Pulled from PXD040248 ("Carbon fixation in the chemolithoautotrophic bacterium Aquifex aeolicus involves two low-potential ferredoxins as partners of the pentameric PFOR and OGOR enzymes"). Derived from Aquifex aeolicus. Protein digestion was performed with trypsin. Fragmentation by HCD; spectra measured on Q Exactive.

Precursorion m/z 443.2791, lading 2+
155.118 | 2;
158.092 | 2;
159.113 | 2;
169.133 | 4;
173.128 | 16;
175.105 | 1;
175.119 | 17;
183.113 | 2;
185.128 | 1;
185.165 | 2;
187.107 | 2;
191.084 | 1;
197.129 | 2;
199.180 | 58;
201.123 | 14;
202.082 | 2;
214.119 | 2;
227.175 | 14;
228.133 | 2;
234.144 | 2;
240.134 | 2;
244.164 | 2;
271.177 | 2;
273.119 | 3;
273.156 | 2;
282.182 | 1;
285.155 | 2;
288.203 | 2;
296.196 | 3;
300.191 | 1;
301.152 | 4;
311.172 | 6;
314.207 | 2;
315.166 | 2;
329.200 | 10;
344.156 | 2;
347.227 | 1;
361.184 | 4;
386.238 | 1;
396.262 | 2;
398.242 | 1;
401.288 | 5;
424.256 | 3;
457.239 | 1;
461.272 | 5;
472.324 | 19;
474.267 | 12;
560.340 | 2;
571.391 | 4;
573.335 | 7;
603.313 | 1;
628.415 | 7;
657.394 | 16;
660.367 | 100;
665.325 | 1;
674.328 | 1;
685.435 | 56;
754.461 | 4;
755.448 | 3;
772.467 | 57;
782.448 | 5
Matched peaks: y1-NH3 = 158.092; a2 = 173.128; y1 = 175.119; b2-H2O = 183.113; int AI = 185.128; b2 = 201.123; int SGG = 202.082; int GGV = 214.119; int GVA = 228.133; b3-H2O = 240.134; y2-NH3 = 271.177; int GGVA = 285.155; y2 = 288.203; int SGGV = 301.152; b4 = 315.166; y3 = 401.288; y4 = 472.324; y5 = 571.391; y6 = 628.415; y7 = 685.435; y8-H2O = 754.461; y8-NH3 = 755.448; y8 = 772.467
ID: LSGGVAIIR
Confidence in the match: 0.99
Modified residues: none; Chemical formula: C39H72N12O11; Mass error: -0.8 ppm; Explained intensity: 44%; Bonds covered: 8 of 8; Protein match: Chaperonin GroEL (groEL, O67943); Organism: Aquifex aeolicus; Measured neutral mass: 884.544 Da; Stretches of unproven order: none
Likely interfering peptide: IISVIADR, charge 2, m/z 443.77; its peaks: b2 = 227.175; b3 = 314.207; y3 = 361.184; y4 = 474.267; y5 = 573.335; y6 = 660.367